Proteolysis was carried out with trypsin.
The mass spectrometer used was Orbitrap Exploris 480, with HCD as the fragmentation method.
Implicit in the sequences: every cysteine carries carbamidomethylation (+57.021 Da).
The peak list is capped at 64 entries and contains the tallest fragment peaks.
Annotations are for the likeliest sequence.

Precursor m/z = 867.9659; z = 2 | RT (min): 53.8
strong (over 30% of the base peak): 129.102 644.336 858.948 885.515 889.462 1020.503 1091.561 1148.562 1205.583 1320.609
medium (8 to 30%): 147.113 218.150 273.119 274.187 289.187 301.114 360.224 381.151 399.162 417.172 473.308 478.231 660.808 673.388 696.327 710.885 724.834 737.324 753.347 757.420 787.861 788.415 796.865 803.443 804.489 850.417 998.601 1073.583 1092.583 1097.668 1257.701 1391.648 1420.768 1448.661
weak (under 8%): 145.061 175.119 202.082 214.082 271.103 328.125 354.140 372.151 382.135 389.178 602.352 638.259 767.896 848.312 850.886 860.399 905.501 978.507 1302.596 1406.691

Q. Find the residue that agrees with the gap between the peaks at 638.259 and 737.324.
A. The residue mass of valine (V) is 99.068, which matches the gap of 99.065.

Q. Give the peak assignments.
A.
175.12 y1 +R
274.19 y2 +V
644.34 y6
757.42 y7 +L
885.52 y8 +K
998.60 y9 +I
1097.67 y10 +V
1257.70 y11 +C
1420.77 y12 +Y
710.89 y12 2+
803.44 y14 2+ +GK
478.23 b4
638.26 b5 +C
737.32 b6 +V
850.42 b7 +I
978.51 b8 +K
1073.58 b9-H2O

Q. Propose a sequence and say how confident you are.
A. EGKYCVIKLPSGEVR, probability 0.99